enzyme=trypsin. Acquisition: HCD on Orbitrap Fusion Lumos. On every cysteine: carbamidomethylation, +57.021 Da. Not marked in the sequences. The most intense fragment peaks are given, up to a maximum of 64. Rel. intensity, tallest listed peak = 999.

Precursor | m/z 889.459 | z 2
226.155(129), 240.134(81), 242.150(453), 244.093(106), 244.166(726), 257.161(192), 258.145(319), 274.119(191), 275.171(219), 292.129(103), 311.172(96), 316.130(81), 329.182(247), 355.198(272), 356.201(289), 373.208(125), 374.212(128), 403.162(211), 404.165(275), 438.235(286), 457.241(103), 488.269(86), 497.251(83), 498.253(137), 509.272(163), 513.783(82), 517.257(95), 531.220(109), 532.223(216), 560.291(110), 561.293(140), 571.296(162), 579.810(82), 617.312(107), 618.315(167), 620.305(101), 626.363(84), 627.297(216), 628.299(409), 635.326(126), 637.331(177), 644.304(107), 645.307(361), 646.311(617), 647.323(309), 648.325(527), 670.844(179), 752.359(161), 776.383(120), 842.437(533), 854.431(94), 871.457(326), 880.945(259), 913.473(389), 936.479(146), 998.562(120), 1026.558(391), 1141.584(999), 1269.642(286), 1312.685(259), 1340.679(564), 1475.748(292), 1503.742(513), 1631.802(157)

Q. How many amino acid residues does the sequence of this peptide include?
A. The peptide is 15 residues long.

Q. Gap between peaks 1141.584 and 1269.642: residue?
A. Peak-to-peak difference 128.058; matches glutamine (Q), residue mass 128.059.

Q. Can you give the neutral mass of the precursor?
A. 1776.903 Da, found by subtracting 1.00728 from the m/z and multiplying the difference by 2.

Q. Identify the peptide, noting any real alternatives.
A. LVRQETDAIDQAYQK (near certain, 99%)

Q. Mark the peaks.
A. 244.093 -> int DQ, 257.161 -> y2-18, 258.145 -> y2-17, 275.171 -> y2, 292.129 -> int YQ, 438.235 -> y3, 457.241 -> b8^2, 509.272 -> y4, 513.783 -> b9^2, 517.257 -> y9-18^2, 571.296 -> b10^2, 620.305 -> y5-17, 626.363 -> b5, 635.326 -> b11^2, 637.331 -> y5, 670.844 -> b12^2, 752.359 -> y6, 842.437 -> b7, 880.945 -> precursor-17^2, 913.473 -> b8, 936.479 -> y8, 998.562 -> a9, 1026.558 -> b9, 1141.584 -> b10, 1269.642 -> b11, 1312.685 -> a12, 1340.679 -> b12, 1475.748 -> a13, 1503.742 -> b13, 1631.802 -> b14